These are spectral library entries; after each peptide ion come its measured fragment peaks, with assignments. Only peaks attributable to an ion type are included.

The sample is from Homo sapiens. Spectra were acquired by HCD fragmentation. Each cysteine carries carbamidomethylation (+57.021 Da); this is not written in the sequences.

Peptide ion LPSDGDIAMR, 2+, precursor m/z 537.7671
157.098 | 7 "internal PS-CO"
175.119 | 12 "y1"
183.149 | 16 "a2"
185.092 | 13 "internal PS"
211.144 | 13 "b2"
377.196 | 6 "y3"
472.221 | 4 "y9-H2O++"
481.224 | 100 "y9++"
490.282 | 21 "y4"
605.315 | 4 "y5"
662.333 | 33 "y6"
777.351 | 34 "y7"
864.387 | 78 "y8"
961.449 | 22 "y9"
Match confidence: very high

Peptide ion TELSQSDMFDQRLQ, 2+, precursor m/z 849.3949
120.081 | 8 "imm(F)"
173.128 | 12 "internal LS-CO"
201.124 | 11 "internal LS"
203.102 | 30 "a2"
216.097 | 6 "internal SQ"
231.098 | 100 "b2"
344.181 | 25 "b3"
416.263 | 12 "y3"
544.320 | 57 "y4"
659.343 | 15 "y5"
806.410 | 28 "y6"
937.452 | 29 "y7"
1052.474 | 29 "y8"
1139.515 | 53 "y9"
1267.570 | 25 "y10"
1354.616 | 44 "y11"
Match confidence: very high

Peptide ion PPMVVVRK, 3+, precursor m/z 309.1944
129.102 | 28 "y1-H2O"
130.087 | 10 "y1-NH3"
147.112 | 20 "y1"
201.106 | 69 "internal PM-CO"
229.101 | 57 "internal PM"
276.843 | 9 "y7+++"
303.215 | 20 "y2"
326.156 | 34 "b3"
328.169 | 9 "internal PMV"
366.233 | 7 "y6++"
397.226 | 25 "a4"
402.283 | 70 "y3"
414.762 | 38 "y7++"
425.221 | 52 "b4"
501.352 | 51 "y4"
600.421 | 100 "y5"
731.462 | 73 "y6"
Match confidence: very high

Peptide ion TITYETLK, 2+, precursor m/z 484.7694
129.103 | 5 "y1-H2O"
130.087 | 3 "y1-NH3"
136.076 | 4 "imm(Y)"
147.113 | 5 "y1"
187.145 | 100 "a2"
215.140 | 13 "b2"
237.124 | 6 "internal TY-CO"
260.197 | 5 "y2"
265.119 | 6 "internal TY"
361.246 | 10 "y3"
394.161 | 5 "internal TYE"
425.243 | 2 "y7-H2O++"
472.278 | 3 "y4-H2O"
475.765 | 3 "p-H2O++"
490.291 | 7 "y4"
495.213 | 6 "internal TYET"
590.285 | 5 "b5-H2O"
653.350 | 9 "y5"
736.386 | 3 "y6-H2O"
754.400 | 70 "y6"
Match confidence: very high

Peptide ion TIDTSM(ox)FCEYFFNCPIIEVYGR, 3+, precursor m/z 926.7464
120.081 | 100 "imm(F)"
133.043 | 12 "imm(C(cam))"
136.076 | 44 "imm(Y)"
158.092 | 7 "y1-NH3"
175.119 | 15 "y1"
183.149 | 20 "internal PI-CO"
187.144 | 36 "a2"
197.129 | 5 "b2-H2O"
211.144 | 14 "internal PI"
215.139 | 14 "b2"
229.118 | 7 "internal ID"
232.140 | 10 "y2"
243.134 | 7 "internal IE"
262.119 | 10 "internal FN"
275.080 | 6 "internal NC"
290.080 | 6 "internal CE"
330.166 | 6 "b3"
371.176 | 6 "internal CPI"
395.203 | 14 "y3"
422.152 | 5 "internal FNC"
453.272 | 7 "internal PIIE"
494.272 | 20 "y4"
623.315 | 28 "y5"
736.397 | 33 "y6"
849.488 | 11 "y7"
946.536 | 81 "y8"
1106.567 | 14 "y9"
1220.608 | 12 "y10"
1367.687 | 6 "y11"
Match confidence: very high

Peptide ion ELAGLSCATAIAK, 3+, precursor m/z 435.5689
129.102 | 48 "y1-H2O"
130.086 | 51 "y1-NH3"
133.043 | 52 "imm(C(cam))"
147.113 | 100 "y1"
215.139 | 63 "a2"
218.150 | 57 "y2"
242.150 | 14 "internal LAG"
243.134 | 14 "b2"
296.160 | 54 "b3-H2O"
331.232 | 55 "y3"
353.181 | 48 "b4-H2O"
371.193 | 15 "b4"
402.271 | 57 "y4"
503.321 | 80 "y5"
556.346 | 15 "y6-H2O"
574.356 | 80 "y6"
734.392 | 15 "y7"
803.409 | 20 "y8-H2O"
821.413 | 15 "y8"
Match confidence: very high